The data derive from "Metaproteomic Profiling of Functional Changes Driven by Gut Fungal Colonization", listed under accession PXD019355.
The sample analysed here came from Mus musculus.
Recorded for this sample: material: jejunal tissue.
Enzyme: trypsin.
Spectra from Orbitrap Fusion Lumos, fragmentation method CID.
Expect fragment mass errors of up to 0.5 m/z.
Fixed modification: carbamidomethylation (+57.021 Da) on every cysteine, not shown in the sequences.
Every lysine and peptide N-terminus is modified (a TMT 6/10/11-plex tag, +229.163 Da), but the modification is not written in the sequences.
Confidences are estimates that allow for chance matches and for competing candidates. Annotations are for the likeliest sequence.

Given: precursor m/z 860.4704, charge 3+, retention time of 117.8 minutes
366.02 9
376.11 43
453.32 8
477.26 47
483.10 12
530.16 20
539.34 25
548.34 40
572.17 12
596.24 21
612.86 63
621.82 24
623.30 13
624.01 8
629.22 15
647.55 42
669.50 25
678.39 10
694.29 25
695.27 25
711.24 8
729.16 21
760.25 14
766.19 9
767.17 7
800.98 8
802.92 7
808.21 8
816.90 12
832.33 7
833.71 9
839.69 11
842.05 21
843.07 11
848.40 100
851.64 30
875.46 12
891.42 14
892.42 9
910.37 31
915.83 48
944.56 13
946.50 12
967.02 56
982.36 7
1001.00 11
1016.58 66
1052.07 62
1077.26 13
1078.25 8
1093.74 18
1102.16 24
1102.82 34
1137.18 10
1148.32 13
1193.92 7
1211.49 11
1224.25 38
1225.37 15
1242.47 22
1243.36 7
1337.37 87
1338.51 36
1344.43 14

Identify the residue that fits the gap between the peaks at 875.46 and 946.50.
They sit 71.04 apart, and that matches alanine (A) (residue mass 71.04).

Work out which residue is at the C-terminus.
Residue: lysine (K).

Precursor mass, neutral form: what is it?
Neutral mass = 3 × (m/z − 1.00728) = 2578.389 Da.

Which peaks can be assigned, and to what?
376.11 y(1)+ | 477.26 y(2)+ | 530.16 y(3)-H2O+ | 548.34 y(3)+ | 612.86 b(8)++ or y(10)-H2O++ | 621.82 y(10)++ | 629.22 y(4)-H2O+ | 647.55 y(4)+ | 669.50 b(9)++ or y(11)-H2O++ | 678.39 y(11)++ | 760.25 y(5)+ | 808.21 b(12)-H2O++ | 875.46 y(6)+ | 891.42 b(6)+ | 892.42 b(6)+ isotope | 910.37 b(14)++ | 946.50 y(7)+ | 967.02 b(15)++ | 1016.58 b(16)++ | 1052.07 b(17)++ | 1077.26 b(7)+ | 1078.25 b(7)+ isotope | 1102.82 b(18)++ | 1224.25 b(8)+ | 1225.37 b(8)+ isotope | 1242.47 y(10)+ | 1243.36 y(10)+ isotope | 1337.37 b(9)+ | 1338.51 b(9)+ isotope

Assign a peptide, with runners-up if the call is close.
1. YQGQNAWFLPAQADIVATK (confidence 99%)